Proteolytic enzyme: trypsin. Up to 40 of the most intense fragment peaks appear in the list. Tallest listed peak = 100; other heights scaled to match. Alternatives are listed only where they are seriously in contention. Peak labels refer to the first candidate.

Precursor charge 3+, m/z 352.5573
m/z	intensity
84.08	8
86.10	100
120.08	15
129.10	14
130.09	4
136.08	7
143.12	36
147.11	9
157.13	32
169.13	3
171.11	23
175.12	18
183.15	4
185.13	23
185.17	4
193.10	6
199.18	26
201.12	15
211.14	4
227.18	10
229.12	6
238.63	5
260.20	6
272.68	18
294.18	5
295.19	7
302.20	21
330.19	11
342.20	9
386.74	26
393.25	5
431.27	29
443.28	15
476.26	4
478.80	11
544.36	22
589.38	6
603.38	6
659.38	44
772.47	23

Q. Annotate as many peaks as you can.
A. {"y1 +R": 175.12, "y4 +GAK": 431.27, "y5 +L": 544.36, "y5²⁺": 272.68, "y6 +D": 659.38, "y6²⁺": 330.19, "y7 +L": 772.47, "y7²⁺": 386.74, "y8²⁺ +L": 443.28, "y9²⁺ +A": 478.80, "b2 +VA": 171.11, "a2": 143.12, "int. AL-CO": 157.13, "int. AL": 185.13, "int. LL-CO": 199.18, "int. LD-CO": 201.12, "int. LL": 227.18, "int. LD": 229.12, "int. LLD": 342.20, "immonium K-NH3": 84.08, "immonium L/I": 86.10}

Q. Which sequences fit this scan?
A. VALLDLGAKR
Match probability: 99%

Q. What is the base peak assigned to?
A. Ion: immonium L/I. m/z: 86.10. Corresponds to the immonium ion of leucine or isoleucine.

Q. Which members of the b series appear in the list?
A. b2.

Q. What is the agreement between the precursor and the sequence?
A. The deviation from the calculated m/z of 352.5572 is +0.2 ppm.

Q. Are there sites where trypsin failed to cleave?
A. Yes; the enzyme missed 1, after K9.